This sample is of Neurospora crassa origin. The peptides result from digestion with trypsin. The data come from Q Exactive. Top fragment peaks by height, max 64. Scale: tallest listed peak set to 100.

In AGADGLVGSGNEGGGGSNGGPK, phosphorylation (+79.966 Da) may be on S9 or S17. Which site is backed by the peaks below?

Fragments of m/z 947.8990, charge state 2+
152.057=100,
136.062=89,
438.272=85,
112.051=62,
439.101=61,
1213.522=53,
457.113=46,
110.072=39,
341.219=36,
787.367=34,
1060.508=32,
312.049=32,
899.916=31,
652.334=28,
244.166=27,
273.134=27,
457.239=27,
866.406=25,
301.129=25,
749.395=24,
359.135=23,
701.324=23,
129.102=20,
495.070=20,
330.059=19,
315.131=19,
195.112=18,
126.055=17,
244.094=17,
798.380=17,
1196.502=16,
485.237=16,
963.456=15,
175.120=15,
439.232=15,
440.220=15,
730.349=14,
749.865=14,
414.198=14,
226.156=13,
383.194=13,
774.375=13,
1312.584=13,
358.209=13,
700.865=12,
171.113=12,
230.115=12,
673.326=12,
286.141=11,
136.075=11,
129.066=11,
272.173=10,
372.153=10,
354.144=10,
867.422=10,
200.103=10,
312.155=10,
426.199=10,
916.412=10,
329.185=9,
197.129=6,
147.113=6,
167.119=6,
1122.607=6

Looking at y8 at 673.326, y9 at 730.349 and y10 at 787.367, the match is with S9, not with S17. Site assignment: S9 (AGADGLVGS[Phospho]GNEGGGGSNGGPK).

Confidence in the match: confident, 99%
Labelled peaks: 1213.522 (y15-H3PO4) | 787.367 (y10) | 244.166 (y2) | 457.239 (a6) | 129.102 (y1-H2O) | 315.131 (b4) | 485.237 (b6) | 730.349 (y9) | 226.156 (y2-H2O) | 1312.584 (y16-H3PO4) | 358.209 (y4) | 673.326 (y8) | 129.066 (b2) | 372.153 (b5) | 354.144 (b5-H2O) | 200.103 (b3) | 916.412 (y11) | 147.113 (y1)